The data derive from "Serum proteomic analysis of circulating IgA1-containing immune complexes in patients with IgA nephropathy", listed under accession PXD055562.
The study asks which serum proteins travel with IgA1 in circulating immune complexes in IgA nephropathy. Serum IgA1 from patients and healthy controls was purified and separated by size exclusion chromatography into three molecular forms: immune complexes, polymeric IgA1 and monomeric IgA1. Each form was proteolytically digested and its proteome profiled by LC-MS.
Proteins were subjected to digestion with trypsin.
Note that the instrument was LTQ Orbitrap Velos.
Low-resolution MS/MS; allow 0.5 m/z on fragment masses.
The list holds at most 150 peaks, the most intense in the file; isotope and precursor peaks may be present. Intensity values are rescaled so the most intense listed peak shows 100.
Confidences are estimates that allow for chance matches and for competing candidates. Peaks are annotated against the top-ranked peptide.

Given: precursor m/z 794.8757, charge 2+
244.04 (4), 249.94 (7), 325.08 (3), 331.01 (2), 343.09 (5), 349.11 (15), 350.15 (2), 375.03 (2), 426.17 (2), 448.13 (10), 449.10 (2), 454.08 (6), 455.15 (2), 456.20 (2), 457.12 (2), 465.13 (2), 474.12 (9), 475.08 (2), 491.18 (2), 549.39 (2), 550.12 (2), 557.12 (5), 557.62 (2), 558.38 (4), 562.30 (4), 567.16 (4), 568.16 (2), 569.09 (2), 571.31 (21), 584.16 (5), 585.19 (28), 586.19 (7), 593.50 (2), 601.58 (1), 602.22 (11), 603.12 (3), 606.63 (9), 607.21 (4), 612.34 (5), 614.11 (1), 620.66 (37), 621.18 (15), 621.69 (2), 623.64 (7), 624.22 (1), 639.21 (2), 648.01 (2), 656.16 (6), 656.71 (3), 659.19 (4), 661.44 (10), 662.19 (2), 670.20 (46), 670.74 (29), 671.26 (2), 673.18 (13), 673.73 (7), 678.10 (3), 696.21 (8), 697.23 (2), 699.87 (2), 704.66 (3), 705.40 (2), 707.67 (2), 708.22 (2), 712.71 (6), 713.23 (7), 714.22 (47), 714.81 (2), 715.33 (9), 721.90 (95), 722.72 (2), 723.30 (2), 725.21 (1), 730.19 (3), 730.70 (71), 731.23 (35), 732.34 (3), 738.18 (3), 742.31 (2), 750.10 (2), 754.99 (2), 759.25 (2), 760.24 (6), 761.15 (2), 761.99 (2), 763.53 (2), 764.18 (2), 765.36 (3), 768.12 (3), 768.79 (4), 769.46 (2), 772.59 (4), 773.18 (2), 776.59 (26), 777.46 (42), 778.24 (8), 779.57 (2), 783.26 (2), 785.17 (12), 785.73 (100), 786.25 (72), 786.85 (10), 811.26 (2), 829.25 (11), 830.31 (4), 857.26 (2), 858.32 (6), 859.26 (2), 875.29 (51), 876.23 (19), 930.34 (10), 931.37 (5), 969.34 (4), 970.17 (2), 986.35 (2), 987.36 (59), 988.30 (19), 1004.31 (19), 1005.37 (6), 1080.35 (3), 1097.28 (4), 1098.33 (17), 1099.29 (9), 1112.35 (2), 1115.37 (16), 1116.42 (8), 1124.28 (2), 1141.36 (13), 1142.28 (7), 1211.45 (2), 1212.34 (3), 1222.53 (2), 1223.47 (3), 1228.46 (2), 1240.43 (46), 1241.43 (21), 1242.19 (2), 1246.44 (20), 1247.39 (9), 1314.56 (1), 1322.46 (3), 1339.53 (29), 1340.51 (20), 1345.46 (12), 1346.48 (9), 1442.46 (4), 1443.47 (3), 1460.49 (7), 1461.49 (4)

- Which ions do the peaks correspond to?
  249.94,y(2) +CK
349.11,y(3) +V
448.13,y(4) +V
714.22,y(6) +EH
829.25,y(7) +D
930.34,y(8) +T
987.36,y(9) +G
1115.37,y(10) +Q
1246.44,y(11) +M
623.64,y(11)(2+)
1345.46,y(12) +V
673.18,y(12)(2+)
1460.49,y(13) +D
730.70,y(13)(2+)
244.04,b(2) +KD
343.09,b(3) +V
474.12,b(4) +M
602.22,b(5) +Q
659.19,b(6) +G
760.24,b(7) +T
875.29,b(8) +D
1004.31,b(9) +E
1141.36,b(10) +H
571.31,b(10)(2+)
1240.43,b(11) +V
620.66,b(11)(2+)
1339.53,b(12) +V
670.20,b(12)(2+)
567.16,y(5)-H2O
696.21,y(6)-H2O
969.34,y(9)-H2O
1098.33,y(10)-NH3
1228.46,y(11)-H2O
325.08,b(3)-H2O
584.16,b(5)-H2O
742.31,b(7)-H2O
857.26,b(8)-H2O
858.32,b(8)-NH3
986.35,b(9)-H2O
1223.47,b(11)-NH3
1322.46,b(12)-NH3
585.19,y(5) or b(5)-NH3
721.90,b(13)(2+) or y(13)-H2O(2+)
785.73,precursor-H2O(2+)
350.15,y(3) 13C
449.10,y(4) 13C
475.08,b(4) 13C
603.12,b(5) 13C
761.15,b(7) 13C
830.31,y(7) 13C
859.26,b(8)-NH3 13C
876.23,b(8) 13C
931.37,y(8) 13C
970.17,y(9)-H2O 13C
988.30,y(9) 13C
1005.37,b(9) 13C
1099.29,y(10)-NH3 13C
1116.42,y(10) 13C
1142.28,b(10) 13C
1241.43,b(11) 13C
1247.39,y(11) 13C
1340.51,b(12) 13C
1346.48,y(12) 13C
1461.49,y(13) 13C

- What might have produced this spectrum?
  1) KDVMQGTDEHVVCK	very high

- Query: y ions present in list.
  y2, y3, y4, y6, y7, y8, y9, y10, y11, y12 and y13.

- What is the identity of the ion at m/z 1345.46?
  mz=1345.46; ion=y(12); description=the last 12 residues (VMQGTDEHVVCK), charge 1+

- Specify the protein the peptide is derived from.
  Immunoglobulin heavy constant mu (IGHM, P01871), residues 76 to 89.